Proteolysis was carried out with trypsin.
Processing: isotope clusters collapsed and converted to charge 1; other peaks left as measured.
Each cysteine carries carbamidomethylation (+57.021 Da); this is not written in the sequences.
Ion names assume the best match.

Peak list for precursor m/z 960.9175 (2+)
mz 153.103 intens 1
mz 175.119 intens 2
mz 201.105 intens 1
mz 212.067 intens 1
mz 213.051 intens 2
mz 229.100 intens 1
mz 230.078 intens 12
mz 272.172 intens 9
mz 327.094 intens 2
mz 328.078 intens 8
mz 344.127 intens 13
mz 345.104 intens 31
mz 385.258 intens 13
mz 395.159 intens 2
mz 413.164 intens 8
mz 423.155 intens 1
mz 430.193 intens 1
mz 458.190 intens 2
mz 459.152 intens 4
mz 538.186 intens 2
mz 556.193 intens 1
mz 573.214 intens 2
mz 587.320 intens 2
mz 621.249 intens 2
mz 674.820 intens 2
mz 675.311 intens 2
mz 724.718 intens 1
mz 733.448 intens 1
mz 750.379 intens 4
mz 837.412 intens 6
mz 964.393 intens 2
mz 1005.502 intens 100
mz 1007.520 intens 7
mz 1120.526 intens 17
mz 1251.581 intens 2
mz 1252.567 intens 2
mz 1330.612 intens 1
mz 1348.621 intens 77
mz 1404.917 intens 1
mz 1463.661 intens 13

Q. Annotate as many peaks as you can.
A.
ion	m/z
y(1)	175.12
y(2)	272.17
y(3)	385.26
y(5)	587.32
y(6)	750.38
y(7)	837.41
y(9)	1005.50
y(10)	1120.53
y(11)	1251.58
y(12)	1348.62
y(12)++	674.82
y(13)	1463.66
b(2)	230.08
b(3)	345.10
b(4)	458.19
b(5)	573.21
y(12)-H2O	1330.61
b(2)-H2O	212.07
b(2)-NH3	213.05
b(3)-H2O	327.09
b(3)-NH3	328.08
b(5)-NH3	556.19
a(4)	430.19
int. PM-CO	201.11
int. PM	229.10
int. DPM	344.13
int. PASYSD	621.25

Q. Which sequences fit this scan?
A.
* DNDLDPMDPASYSDIPR: 99%

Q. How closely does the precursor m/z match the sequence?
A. Theory gives m/z 960.9176; the error is then -0.1 ppm.